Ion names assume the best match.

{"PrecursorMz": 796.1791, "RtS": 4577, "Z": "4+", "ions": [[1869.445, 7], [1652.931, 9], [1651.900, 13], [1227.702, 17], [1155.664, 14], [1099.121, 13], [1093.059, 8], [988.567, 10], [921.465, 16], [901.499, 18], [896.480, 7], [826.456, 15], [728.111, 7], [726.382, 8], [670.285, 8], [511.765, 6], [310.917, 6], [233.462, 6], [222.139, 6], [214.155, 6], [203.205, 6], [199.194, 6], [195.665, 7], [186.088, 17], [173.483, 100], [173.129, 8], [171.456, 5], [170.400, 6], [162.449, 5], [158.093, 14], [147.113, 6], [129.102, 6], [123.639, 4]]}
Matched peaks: 147.113 (y1), 901.499 (y8), 1227.702 (y11), 1651.900 (y15), 826.456 (y15++), 186.088 (b2), 129.102 (y1-H2O), 158.093 (a2)
Best hit: NAAENMLEILGFKVPQAQPTKPALKSEEK [tentative]

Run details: In terms of species, the sample is from Homo sapiens. The study asks how the antiviral kinase PKR changes host glucose metabolism, and proposes that it phosphorylates and inhibits ribose 5-phosphate isomerase A (RPIA). In this proteomics part, split-Venus-tagged RPIA was co-expressed in PKR-suppressed HEK293 cells with either wild-type PKR or kinase-dead PKR (K296R). Complexes were captured by GFP-Trap to map phosphorylated residues. Recorded for this sample: strain: HEK293 (PKR suppressed); material: cells; time: 48 h after transfection; extract: GFP-Trap pull-down, tryptic digest. Proteins were digested with trypsin. MS used: Orbitrap Fusion.